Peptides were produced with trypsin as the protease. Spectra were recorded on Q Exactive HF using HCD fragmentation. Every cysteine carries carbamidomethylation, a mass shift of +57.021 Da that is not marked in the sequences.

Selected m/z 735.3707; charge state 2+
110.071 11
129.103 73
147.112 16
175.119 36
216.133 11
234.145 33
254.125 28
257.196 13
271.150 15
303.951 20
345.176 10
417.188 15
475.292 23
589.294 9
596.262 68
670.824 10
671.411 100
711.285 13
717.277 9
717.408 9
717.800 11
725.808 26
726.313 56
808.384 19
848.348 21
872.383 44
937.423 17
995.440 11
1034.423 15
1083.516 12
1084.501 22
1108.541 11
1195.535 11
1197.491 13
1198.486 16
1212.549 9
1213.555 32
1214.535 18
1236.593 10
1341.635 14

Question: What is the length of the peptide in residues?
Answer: The peptide is 12 residues long.

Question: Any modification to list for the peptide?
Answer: Yes. Modification(s): deamidation on N8.

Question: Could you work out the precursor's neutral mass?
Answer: The value is 1468.727 Da, the product of (m/z − 1.00728) and 2.

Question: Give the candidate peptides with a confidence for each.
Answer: {"KKEFEMSN[+0.9840]LQSK": "near certain"}

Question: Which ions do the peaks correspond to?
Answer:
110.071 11 ?
129.103 73 y1-H2O
147.112 16 y1
175.119 36 ?
216.133 11 y2-H2O
234.145 33 y2
254.125 28 ?
257.196 13 b2
271.150 15 ?
303.951 20 ?
345.176 10 y3-NH3
417.188 15 ?
475.292 23 y4
589.294 9 ?
596.262 68 ?
670.824 10 ?
671.411 100 ?
711.285 13 ?
717.277 9 ?
717.408 9 ?
717.800 11 ?
725.808 26 ?
726.313 56 ?
808.384 19 y7
848.348 21 ?
872.383 44 ?
937.423 17 y8
995.440 11 b8
1034.423 15 ?
1083.516 12 ?
1084.501 22 y9
1108.541 11 b9
1195.535 11 y10-H2O
1197.491 13 ?
1198.486 16 ?
1212.549 9 ?
1213.555 32 y10
1214.535 18 ?
1236.593 10 b10
1341.635 14 y11

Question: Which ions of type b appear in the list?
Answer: b2, b8, b9 and b10.

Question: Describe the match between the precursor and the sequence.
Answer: The deviation from the calculated m/z of 735.3689 is +2.5 ppm.

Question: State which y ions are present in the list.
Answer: y1, y2, y4, y7, y8, y9, y10 and y11.